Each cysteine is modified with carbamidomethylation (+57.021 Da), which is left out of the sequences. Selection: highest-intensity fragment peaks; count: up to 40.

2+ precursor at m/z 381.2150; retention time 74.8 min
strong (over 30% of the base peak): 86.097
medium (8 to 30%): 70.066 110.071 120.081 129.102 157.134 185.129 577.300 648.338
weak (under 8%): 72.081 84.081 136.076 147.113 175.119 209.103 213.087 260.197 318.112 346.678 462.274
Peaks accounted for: 147.11 = y1 +K, 260.20 = y2 +L, 462.27 = y4 +MA, 577.30 = y5 +D, 648.34 = y6 +A, 185.13 = b2 +LA, 129.10 = y1-H2O, 157.13 = a2, 318.11 = internal-ADM, 84.08 = Imm-K-NH3, 86.10 = Imm-L/I
ID: LADMALK (weak, 50%); alternatively LADMAIK (weak, 50%)
Measured neutral mass: 760.415 Da

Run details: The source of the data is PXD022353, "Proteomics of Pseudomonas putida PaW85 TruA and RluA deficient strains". Source organism: Pseudomonas putida KT2440. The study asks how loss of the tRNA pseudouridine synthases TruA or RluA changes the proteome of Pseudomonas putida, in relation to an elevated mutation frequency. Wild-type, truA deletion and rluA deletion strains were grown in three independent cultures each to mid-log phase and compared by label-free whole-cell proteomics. Recorded for this sample: strain: PaW85 (KT2440 isogenic); material: whole cells; genotype: wild type; medium: M9 glucose + casamino acids; time: mid-log phase. Protein digestion was performed with trypsin. The data come from LTQ Orbitrap XL.